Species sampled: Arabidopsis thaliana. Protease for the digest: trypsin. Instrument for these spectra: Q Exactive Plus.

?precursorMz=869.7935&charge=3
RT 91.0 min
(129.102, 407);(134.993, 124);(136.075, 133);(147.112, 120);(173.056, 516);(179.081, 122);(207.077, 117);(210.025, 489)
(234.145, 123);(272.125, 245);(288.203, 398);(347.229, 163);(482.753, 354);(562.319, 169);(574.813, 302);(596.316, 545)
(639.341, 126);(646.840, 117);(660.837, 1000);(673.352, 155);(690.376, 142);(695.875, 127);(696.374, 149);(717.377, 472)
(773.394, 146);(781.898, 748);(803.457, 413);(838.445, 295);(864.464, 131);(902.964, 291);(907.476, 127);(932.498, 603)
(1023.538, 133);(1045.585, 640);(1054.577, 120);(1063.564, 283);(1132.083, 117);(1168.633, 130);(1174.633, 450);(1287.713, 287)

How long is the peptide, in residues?
22 residues.

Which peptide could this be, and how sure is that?
(carb)-EVTQLRHGVQELEIELQSQLSK
Estimated confidence: 85%
Runners-up: something else (confidence 15%)

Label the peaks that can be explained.
129.102: y1-H2O, 147.112: y1, 173.056: b1, 234.145: y2, 272.125: b2, 347.229: y3, 482.753: b8++, 562.319: y5, 596.316: b10++, 660.837: b11++, 673.352: y6-NH3, 690.376: y6, 717.377: b12++, 773.394: b13-NH3++, 781.898: b13++, 803.457: y7, 838.445: b14++, 902.964: b15++, 907.476: b7, 932.498: y8, 1023.538: b17++, 1045.585: y9, 1063.564: b9, 1168.633: y20++, 1174.633: y10, 1287.713: y11

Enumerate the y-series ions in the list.
y1, y2, y3, y5, y6, y7, y8, y9, y10, y11 and y20.

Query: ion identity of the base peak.
The peak at m/z 660.837 comes from b11++, that is, the first 11 residues (EVTQLRHGVQE), charge 2+.

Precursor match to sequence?
Calculation gives m/z 869.7961, hence an error of -3.0 ppm.